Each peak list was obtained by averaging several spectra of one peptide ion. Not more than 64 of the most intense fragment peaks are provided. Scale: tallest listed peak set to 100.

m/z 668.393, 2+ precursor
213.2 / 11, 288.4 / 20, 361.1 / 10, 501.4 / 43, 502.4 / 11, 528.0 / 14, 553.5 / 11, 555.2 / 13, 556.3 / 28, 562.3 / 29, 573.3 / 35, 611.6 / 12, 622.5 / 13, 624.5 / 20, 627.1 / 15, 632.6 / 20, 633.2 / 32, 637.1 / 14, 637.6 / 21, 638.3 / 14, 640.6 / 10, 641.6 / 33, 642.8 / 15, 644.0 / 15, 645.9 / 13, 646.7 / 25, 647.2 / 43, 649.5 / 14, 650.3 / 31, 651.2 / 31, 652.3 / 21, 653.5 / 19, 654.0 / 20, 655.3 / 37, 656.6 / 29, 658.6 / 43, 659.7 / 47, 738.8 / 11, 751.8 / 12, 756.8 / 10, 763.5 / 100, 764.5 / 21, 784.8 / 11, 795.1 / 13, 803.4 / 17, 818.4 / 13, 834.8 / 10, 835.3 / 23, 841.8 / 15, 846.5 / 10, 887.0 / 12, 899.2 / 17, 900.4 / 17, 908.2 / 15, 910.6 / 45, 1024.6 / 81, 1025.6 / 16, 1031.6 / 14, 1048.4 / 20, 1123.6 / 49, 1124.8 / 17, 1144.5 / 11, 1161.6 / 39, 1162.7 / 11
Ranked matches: {"VLVNFVYNVLR": 0.99}
Calculated monoisotopic mass: 1334.7711 Da; Explained intensity: 46%; Bonds covered: 7 of 10; Residues whose order the peaks leave open: V1-L2, V6-Y7, N8-V9
Interpreted peaks:
288.4	y2
501.4	y4
763.5	y6
910.6	y7
1024.6	y8
1123.6	y9
562.3	y9++
213.2	b2
573.3	b5
835.3	b7
1048.4	b9
1161.6	b10
555.2	b5-H2O
556.3	b5-NH3
818.4	b7-NH3
1031.6	b9-NH3
659.7	precursor-H2O++
502.4	y4 isotope
764.5	y6 isotope
1025.6	y8 isotope
1162.7	b10 isotope

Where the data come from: The analysed material came from Schizosaccharomyces pombe. Fragmentation used: CID. Expect fragment mass errors of up to 0.5 m/z.